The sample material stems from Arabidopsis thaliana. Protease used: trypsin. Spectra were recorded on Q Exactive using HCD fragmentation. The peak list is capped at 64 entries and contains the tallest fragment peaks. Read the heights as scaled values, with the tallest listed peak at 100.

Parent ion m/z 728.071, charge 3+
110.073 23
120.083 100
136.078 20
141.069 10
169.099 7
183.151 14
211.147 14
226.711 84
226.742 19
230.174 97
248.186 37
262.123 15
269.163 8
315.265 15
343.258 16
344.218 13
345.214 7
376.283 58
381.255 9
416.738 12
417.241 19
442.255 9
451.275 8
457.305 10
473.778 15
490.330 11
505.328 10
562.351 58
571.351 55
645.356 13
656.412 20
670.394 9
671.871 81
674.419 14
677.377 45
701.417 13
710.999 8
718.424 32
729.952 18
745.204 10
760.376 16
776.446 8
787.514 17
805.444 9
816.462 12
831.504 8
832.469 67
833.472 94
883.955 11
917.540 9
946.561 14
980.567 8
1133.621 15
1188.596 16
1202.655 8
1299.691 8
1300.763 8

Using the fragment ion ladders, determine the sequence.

Precursor: m/z 728.071; charge: 3+; neutral mass: 2181.191 Da.

y fragments, read from the C-terminus, starting with one water and one proton (19.018):
y1 376.283: +357.265 = K(+229.16)
y2 505.328: +129.045 = E
y3 562.351: +57.023 = G
y4 677.377: +115.026 = D
y5 776.446: +99.069 = V
y6 833.472: +57.026 = G
Subtract the last y ion from the whole peptide (MH+): 1348.73 = an unread stretch

b ladder from the N-terminus, baseline proton = 1.007:
b1 344.218: +343.211 = N with the terminal +229.16
b2 457.305: +113.087 = L/I
b3 571.351: +114.046 = N
b4 718.424: +147.073 = F
b5 832.469: +114.045 = N
b(n) 1202.655: +370.186 = an unread stretch

The complement of y 833.472 lies 147.08 from b 1202.655: F

That gives (tmt)-NLNFN{370.186}FGVDGEK(tmt); these steps do not settle the rest. Each L may be isoleucine.

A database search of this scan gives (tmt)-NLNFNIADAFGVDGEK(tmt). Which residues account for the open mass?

The gap of 370.186 is IADA, calculated 370.185.
Calculated mass 2181.147 Da; observed 2181.191 Da.

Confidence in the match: 99%
Marked peaks:
| m/z | ion |
|---|---|
| 120.083 | F immonium |
| 230.174 | tag ion |
| 262.123 | internal-NF |
| 344.218 | b1 |
| 376.283 | y1 |
| 417.241 | y6 2+ |
| 457.305 | b2 |
| 505.328 | y2 |
| 562.351 | y3 |
| 571.351 | b3 |
| 677.377 | y4 |
| 718.424 | b4 |
| 776.446 | y5 |
| 832.469 | b5 |
| 833.472 | y6 |
| 1202.655 | b9 |